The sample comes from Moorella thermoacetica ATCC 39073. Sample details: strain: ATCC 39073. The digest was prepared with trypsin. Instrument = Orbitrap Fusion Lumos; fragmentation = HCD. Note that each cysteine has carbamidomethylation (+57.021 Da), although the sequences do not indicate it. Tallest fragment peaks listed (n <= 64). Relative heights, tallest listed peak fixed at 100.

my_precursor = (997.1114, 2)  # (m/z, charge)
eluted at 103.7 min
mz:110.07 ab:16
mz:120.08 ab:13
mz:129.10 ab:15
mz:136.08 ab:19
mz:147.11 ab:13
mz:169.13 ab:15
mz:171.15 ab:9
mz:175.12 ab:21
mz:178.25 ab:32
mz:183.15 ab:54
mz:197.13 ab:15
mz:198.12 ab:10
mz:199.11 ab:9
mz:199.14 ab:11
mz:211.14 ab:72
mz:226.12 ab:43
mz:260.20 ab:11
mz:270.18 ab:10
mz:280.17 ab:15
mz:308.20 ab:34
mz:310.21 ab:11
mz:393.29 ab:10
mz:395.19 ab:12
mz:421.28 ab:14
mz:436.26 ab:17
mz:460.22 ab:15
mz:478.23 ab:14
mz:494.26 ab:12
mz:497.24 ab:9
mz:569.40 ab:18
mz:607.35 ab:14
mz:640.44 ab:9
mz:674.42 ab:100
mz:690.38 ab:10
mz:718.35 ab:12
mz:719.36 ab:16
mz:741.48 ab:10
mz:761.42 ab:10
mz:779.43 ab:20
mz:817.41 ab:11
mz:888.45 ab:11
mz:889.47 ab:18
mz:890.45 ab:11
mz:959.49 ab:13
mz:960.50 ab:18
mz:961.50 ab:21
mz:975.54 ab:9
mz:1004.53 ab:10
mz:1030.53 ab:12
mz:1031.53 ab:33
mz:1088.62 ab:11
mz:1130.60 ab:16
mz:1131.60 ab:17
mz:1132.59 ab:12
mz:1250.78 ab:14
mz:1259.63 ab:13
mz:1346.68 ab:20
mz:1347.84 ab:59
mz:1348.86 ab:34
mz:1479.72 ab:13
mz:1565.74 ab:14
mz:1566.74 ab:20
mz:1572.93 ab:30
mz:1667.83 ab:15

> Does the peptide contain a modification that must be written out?
None.

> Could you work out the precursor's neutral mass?
M = (m/z − 1.00728) × 2 = 1992.208 Da.

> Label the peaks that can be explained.
129.10: y1-H2O, 147.11: y1, 183.15: a2, 211.14: b2, 260.20: y2, 308.20: b3, 310.21: PVL internal, 393.29: a4, 395.19: PPAE internal, 421.28: b4, 436.26: PLPQ internal, 494.26: PPAEV internal, 569.40: y5, 607.35: PPAEVI internal, 640.44: y6, 674.42: y13++, 741.48: y7, 1250.78: y12, 1347.84: y13, 1572.93: y15

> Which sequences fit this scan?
{"PLPLPQPPAEVITAPVLLK": "99%"}